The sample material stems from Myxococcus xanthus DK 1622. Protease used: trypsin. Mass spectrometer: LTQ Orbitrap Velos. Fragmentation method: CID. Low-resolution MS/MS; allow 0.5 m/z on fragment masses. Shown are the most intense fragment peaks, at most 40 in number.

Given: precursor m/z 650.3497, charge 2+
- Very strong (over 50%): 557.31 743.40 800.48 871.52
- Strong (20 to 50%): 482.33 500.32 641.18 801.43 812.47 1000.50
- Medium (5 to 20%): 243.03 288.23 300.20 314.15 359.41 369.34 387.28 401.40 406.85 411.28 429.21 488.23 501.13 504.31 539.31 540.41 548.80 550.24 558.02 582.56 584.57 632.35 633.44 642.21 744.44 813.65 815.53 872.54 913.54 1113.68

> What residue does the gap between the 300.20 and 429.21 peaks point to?
Taking the difference yields 129.01, in agreement with glutamate (E), residue mass 129.04.

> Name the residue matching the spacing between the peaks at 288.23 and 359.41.
Peak-to-peak difference 71.18; matches alanine (A), residue mass 71.04.

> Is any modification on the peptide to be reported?
None.

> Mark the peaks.
288.23 = y2 +LR | 359.41 = y3 +A | 743.40 = y7 | 800.48 = y8 +G | 871.52 = y9 +A | 1000.50 = y10 +E | 1113.68 = y11 +L | 300.20 = b3 +SVL | 429.21 = b4 +E | 500.32 = b5 +A | 557.31 = b6 +G | 411.28 = b4-H2O | 482.33 = b5-H2O | 539.31 = b6-H2O | 913.54 = a10 | 641.18 = precursor-H2O(2+) | 501.13 = b5 iso1 | 744.44 = y7 iso1 | 801.43 = y8 iso1 | 872.54 = y9 iso1

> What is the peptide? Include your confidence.
SVLEAGPDTAALR [almost certain, 99%]

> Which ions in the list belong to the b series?
b3, b4, b5 and b6.

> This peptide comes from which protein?
Orotidine 5'-phosphate decarboxylase (pyrF, P24220), residues 256 to 268.